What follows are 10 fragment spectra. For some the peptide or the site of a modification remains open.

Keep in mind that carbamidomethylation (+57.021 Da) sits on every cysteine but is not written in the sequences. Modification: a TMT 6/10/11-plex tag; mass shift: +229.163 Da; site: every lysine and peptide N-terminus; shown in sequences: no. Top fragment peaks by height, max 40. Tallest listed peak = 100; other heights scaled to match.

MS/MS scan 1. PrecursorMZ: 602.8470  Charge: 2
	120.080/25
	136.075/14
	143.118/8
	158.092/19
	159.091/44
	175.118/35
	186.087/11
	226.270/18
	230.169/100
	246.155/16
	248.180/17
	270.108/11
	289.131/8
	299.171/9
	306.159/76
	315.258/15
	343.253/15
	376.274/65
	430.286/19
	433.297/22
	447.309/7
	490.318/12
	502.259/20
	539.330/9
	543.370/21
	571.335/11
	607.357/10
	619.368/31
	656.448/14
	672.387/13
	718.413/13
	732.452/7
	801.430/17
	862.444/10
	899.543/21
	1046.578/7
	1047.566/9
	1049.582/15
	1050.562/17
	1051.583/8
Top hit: ISLIQDMR - good
Cleavages seen: 6 of 7 | From protein: DENN domain-containing protein 5A (DENND5A, Q6IQ26)
Fragment ions:
	120.080/25 <unknown>
	136.075/14 <unknown>
	143.118/8 <unknown>
	158.092/19 <y1-NH3>
	159.091/44 <unknown>
	175.118/35 <y1>
	186.087/11 <unknown>
	226.270/18 <unknown>
	230.169/100 <whole tag>
	246.155/16 <unknown>
	248.180/17 <unknown>
	270.108/11 <unknown>
	289.131/8 <y2-NH3>
	299.171/9 <unknown>
	306.159/76 <y2>
	315.258/15 <a1>
	343.253/15 <b1>
	376.274/65 <unknown>
	430.286/19 <b2>
	433.297/22 <unknown>
	447.309/7 <unknown>
	490.318/12 <unknown>
	502.259/20 <unknown>
	539.330/9 <unknown>
	543.370/21 <b3>
	571.335/11 <unknown>
	607.357/10 <unknown>
	619.368/31 <unknown>
	656.448/14 <b4>
	672.387/13 <unknown>
	718.413/13 <unknown>
	732.452/7 <unknown>
	801.430/17 <unknown>
	862.444/10 <y7>
	899.543/21 <b6>
	1046.578/7 <unknown>
	1047.566/9 <unknown>
	1049.582/15 <unknown>
	1050.562/17 <unknown>
	1051.583/8 <unknown>

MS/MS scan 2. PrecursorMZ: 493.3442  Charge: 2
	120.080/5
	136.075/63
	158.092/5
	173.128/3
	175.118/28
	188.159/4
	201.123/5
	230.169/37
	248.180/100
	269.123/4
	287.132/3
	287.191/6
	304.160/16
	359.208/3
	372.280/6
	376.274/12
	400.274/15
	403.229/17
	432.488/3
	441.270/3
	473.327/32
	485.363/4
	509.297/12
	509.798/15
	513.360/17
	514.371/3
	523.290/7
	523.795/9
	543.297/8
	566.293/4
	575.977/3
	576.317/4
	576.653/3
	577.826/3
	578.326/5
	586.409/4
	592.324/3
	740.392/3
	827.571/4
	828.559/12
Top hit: unknown

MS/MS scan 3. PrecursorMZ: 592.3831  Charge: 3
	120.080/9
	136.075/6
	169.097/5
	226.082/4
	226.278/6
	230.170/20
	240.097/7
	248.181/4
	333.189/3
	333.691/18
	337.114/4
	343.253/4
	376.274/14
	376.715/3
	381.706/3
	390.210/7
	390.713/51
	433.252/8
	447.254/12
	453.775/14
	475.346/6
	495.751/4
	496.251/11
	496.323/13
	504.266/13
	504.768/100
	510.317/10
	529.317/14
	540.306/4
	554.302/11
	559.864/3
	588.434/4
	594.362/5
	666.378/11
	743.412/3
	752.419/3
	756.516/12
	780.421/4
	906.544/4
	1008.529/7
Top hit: none found

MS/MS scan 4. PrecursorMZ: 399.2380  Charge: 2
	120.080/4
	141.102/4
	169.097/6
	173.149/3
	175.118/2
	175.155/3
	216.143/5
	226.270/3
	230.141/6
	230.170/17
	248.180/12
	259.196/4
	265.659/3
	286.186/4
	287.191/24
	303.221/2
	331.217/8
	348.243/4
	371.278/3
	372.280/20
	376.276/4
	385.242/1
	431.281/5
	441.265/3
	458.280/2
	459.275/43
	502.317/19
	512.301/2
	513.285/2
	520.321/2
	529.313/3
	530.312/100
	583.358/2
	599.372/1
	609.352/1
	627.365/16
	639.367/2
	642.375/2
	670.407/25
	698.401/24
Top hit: not identified

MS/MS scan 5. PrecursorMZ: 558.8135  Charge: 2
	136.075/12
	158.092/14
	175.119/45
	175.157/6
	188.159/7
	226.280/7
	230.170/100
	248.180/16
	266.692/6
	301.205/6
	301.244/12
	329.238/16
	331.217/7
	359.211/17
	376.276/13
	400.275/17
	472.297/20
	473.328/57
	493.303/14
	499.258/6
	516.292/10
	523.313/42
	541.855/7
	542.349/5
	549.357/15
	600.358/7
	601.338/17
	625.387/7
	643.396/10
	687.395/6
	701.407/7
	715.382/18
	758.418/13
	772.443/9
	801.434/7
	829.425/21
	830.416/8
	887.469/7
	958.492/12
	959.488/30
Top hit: ELENNIR - fair
Fragment ions:
	136.075/12 <unknown>
	158.092/14 <y1-NH3>
	175.119/45 <y1>
	175.157/6 <unknown>
	188.159/7 <unknown>
	226.280/7 <unknown>
	230.170/100 <whole tag>
	248.180/16 <unknown>
	266.692/6 <unknown>
	301.205/6 <unknown>
	301.244/12 <unknown>
	329.238/16 <unknown>
	331.217/7 <a1>
	359.211/17 <b1>
	376.276/13 <unknown>
	400.275/17 <unknown>
	472.297/20 <b2>
	473.328/57 <unknown>
	493.303/14 <unknown>
	499.258/6 <y4-NH3>
	516.292/10 <y4>
	523.313/42 <unknown>
	541.855/7 <unknown>
	542.349/5 <unknown>
	549.357/15 <unknown>
	600.358/7 <unknown>
	601.338/17 <b3>
	625.387/7 <unknown>
	643.396/10 <unknown>
	687.395/6 <unknown>
	701.407/7 <unknown>
	715.382/18 <b4>
	758.418/13 <y6>
	772.443/9 <unknown>
	801.434/7 <a5>
	829.425/21 <b5>
	830.416/8 <unknown>
	887.469/7 <unknown>
	958.492/12 <unknown>
	959.488/30 <unknown>

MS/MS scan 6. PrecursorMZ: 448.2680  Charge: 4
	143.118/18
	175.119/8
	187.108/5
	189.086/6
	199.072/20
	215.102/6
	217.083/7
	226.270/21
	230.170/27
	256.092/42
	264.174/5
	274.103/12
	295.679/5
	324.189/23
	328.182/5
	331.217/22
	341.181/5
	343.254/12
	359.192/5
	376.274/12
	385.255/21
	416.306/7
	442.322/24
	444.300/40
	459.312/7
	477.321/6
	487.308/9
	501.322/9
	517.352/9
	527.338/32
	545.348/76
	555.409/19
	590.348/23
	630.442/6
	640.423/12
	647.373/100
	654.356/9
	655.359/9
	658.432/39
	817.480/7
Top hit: none found

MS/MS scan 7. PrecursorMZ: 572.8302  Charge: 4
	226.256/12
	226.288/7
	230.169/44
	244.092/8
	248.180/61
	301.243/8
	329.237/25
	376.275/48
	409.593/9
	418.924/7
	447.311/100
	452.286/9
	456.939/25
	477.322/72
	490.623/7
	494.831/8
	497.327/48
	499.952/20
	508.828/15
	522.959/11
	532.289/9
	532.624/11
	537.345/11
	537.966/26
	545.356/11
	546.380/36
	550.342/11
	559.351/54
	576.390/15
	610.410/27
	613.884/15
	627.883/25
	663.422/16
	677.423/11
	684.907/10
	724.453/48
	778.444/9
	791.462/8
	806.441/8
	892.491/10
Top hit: unidentified

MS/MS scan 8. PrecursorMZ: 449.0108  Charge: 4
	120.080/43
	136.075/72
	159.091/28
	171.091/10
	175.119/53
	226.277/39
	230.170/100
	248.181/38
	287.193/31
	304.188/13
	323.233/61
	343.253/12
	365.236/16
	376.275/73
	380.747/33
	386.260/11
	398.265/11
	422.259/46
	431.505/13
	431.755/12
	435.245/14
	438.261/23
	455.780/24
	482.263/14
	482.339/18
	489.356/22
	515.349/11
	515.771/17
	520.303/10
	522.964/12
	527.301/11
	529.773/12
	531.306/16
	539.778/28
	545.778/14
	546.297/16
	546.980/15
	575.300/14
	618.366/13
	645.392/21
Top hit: no peptide assigned

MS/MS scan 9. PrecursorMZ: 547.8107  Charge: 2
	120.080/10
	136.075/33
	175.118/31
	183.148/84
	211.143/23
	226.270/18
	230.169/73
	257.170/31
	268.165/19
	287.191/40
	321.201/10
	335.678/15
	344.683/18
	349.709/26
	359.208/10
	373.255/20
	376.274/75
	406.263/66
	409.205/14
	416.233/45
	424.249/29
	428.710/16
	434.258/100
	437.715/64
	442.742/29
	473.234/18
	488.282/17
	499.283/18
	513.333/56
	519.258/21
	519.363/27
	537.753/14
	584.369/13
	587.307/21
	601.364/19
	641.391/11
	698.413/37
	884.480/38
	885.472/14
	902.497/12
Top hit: none found

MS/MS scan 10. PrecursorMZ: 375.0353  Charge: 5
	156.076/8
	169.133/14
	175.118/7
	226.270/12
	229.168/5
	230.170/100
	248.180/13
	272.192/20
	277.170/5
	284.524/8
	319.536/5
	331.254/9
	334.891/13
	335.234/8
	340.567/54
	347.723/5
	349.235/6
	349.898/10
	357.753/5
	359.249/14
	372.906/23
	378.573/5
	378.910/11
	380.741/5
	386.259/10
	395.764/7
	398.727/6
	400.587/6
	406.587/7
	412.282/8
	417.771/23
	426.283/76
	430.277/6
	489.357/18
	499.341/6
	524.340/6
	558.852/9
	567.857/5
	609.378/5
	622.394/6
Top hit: not identified

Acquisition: organism=Homo sapiens. Sample details: strain: SaOS-2; material: osteosarcoma cells; tmt mix: MST4 overexpression and empty vector control, three replicates each. enzyme=trypsin. MS instrument: Orbitrap Fusion | fragmentation: HCD.